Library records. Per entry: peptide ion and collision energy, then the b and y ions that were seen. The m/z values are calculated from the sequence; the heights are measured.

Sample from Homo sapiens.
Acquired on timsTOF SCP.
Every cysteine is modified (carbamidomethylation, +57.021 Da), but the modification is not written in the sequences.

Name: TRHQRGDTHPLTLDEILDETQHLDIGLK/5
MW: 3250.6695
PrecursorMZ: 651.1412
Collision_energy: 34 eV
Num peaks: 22
260.197 27 y2
398.240 67 y7(2+)
426.215 68 b7(2+)
430.302 32 y4
476.739 79 b8(2+)
512.793 91 y9(2+)
523.274 62 b4
545.268 100 b9(2+)
545.329 71 y5
577.314 45 y10(2+)
650.337 43 b11(2+)
658.413 40 y6
691.370 75 y12(2+)
700.861 46 b12(2+)
747.912 62 y13(2+)
795.472 48 y7
812.433 51 y14(2+)
869.947 63 y15(2+)
879.438 41 b15(2+)
923.531 22 y8
952.471 18 b8
977.012 46 y17(2+)

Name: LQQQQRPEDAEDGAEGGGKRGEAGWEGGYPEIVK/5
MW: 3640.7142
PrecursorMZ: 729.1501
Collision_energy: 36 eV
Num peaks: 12
242.150 47 b2
359.265 76 y3
370.208 14 b3
391.717 62 b6(2+)
488.308 51 y4
585.361 60 y5
719.831 76 b12(2+)
748.424 53 y6
805.445 24 y7
862.467 100 y8
991.509 24 y9
1177.589 40 y10

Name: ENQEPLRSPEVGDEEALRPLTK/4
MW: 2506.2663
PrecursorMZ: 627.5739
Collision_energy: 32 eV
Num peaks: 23
244.093 59 b2
372.151 54 b3
458.297 23 y4
464.285 100 y8(2+)
501.194 33 b4
528.806 40 y9(2+)
586.320 54 y10(2+)
614.398 34 y5
614.830 59 y11(2+)
640.318 92 b11(2+)
664.364 51 y12(2+)
726.342 33 b13(2+)
727.482 23 y6
728.886 38 y13(2+)
777.412 40 y14(2+)
798.520 24 y7
820.928 36 y15(2+)
898.979 20 y16(2+)
927.562 17 y8
955.521 13 y17(2+)
1004.047 34 y18(2+)
1056.605 4 y9
1228.653 8 y11

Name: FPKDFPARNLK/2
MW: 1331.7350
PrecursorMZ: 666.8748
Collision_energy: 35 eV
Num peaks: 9
245.128 67 b2
374.240 84 y3
530.341 38 y4
601.378 100 y5
732.372 28 b6
803.409 70 b7
959.510 60 b8
960.526 52 y8
1073.553 69 b9

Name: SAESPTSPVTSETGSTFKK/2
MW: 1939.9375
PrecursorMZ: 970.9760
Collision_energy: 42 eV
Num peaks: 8
159.076 5 b2
422.276 45 y3
523.324 100 y4
573.251 48 b6
660.284 41 b7
984.500 13 y9
1044.484 22 b11
1085.547 30 y10